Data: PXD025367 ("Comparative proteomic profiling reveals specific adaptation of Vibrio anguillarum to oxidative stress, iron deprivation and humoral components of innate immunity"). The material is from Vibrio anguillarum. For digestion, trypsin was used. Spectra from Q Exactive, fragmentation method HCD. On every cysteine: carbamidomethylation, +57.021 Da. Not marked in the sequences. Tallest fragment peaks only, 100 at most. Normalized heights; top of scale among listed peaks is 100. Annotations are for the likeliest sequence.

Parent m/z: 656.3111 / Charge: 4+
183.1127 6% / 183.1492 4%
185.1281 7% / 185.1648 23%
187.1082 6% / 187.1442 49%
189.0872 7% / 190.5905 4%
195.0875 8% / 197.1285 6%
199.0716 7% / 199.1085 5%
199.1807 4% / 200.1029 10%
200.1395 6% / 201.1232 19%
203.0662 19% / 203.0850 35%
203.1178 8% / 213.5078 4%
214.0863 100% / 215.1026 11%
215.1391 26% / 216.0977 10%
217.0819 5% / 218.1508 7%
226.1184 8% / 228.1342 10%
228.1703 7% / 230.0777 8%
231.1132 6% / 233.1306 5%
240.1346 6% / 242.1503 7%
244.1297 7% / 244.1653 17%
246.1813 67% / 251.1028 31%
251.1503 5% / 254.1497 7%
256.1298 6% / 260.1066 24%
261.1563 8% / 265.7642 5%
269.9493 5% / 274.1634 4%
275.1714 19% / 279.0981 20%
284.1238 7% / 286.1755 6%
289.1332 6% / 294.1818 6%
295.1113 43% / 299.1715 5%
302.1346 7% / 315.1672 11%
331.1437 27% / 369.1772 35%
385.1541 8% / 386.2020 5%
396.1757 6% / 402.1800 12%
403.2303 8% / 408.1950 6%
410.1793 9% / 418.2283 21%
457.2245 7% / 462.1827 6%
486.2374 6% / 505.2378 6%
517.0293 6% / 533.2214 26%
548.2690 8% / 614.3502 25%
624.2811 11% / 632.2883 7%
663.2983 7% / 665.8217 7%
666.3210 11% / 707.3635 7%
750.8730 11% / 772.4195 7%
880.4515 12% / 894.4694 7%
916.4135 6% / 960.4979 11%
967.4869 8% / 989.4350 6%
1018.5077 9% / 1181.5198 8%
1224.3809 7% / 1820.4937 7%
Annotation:
y2	246.1813
y4	418.2283
y6	614.3502
y10	960.4979
b2	203.0850
b4	462.1827
b5	533.2214
b6	632.2883
y2-H2O	228.1703
Candidate: MAMQAVDSVDYVNTHGTSTPVGDVK [90%]
Elemental formula: C110H176N30O40S2
Theoretical neutral mass: 2621.2102 Da
Precursor mass error: +2.0 ppm
Matched intensity: 18%
Cleavages seen: 8 of 24
Neutral mass: 2621.215 Da
Residues whose order the peaks leave open: M1-A2, M3-Q4, D7-H15, G16-T19, P20-V21, G22-D23, V24-K25